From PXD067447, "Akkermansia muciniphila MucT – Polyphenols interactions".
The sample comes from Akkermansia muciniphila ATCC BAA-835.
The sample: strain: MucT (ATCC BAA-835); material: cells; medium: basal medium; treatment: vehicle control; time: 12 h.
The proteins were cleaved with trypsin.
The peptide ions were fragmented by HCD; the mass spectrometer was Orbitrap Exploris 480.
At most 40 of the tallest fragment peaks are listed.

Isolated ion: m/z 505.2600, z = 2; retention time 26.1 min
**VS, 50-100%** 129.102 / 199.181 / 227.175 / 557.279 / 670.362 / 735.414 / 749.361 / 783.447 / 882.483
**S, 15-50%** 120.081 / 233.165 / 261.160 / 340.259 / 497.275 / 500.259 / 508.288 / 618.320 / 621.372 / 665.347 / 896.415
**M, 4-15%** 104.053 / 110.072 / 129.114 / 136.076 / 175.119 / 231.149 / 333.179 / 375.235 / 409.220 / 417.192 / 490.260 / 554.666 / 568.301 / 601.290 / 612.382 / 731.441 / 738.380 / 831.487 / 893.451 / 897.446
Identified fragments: 749.361 -> y6, 233.165 -> a2, 618.320 -> y5, 120.081 -> Imm-F, 261.160 -> b2, 175.119 -> y1, 490.260 -> y4, 375.235 -> y3, 601.290 -> y5-NH3, 104.053 -> Imm-M, 129.114 -> Imm-R
Top candidate: IFMQDLSR - 0.99
PTMs: none; Monoisotopic mass: 1008.5063 Da; Matched intensity: 23%; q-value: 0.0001; Precursor neutral mass: 1008.505 Da
Probably mixed in: ILILGGGPNR [z=2] - 227.175 -> b2, 340.259 -> b3, 500.259 -> y5, 557.279 -> y6, 670.362 -> y7, 783.447 -> y8